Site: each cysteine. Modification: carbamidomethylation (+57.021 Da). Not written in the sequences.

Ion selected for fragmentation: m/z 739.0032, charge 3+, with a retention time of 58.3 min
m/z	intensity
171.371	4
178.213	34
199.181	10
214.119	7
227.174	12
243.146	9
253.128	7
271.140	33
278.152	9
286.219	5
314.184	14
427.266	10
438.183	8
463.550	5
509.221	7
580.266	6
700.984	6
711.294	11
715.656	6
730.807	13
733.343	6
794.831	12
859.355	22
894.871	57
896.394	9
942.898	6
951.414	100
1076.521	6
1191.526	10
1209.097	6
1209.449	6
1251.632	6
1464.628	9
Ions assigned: y2 278.152, b2 314.184, b3 427.266, y3 438.183, y4 509.221, y5 580.266, y6 711.294, y12^2 730.807, y13^2 794.831, y14^2 859.355, y15^2 894.871, y16-NH3^2 942.898, y16^2 951.414
Candidates:
* AK[GG]LAEQAERYDDMAACMK [firm, 99%]
PTMs: a diglycine remnant of ubiquitin on K2; Formula: C90H147N27O32S3; Calculated mass: 2213.9868 Da; Error: +0.5 ppm; Intensity explained: 58%; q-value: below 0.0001; Taxon: Homo sapiens; Observed mass: 2213.988 Da; Residues whose order the peaks leave open: A1-K2, A7-D12, M17-K18

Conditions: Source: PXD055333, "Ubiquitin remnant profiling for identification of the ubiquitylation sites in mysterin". The sample was taken from Homo sapiens. Recorded for this sample: strain: HEK293T; material: cells; genotype: mysterin RZ finger mutant (H4509A) overexpression; extract: K-ε-GG ubiquitin remnant peptide enrichment. The protease used was trypsin. Note that the data were acquired on Orbitrap Fusion Lumos with HCD fragmentation.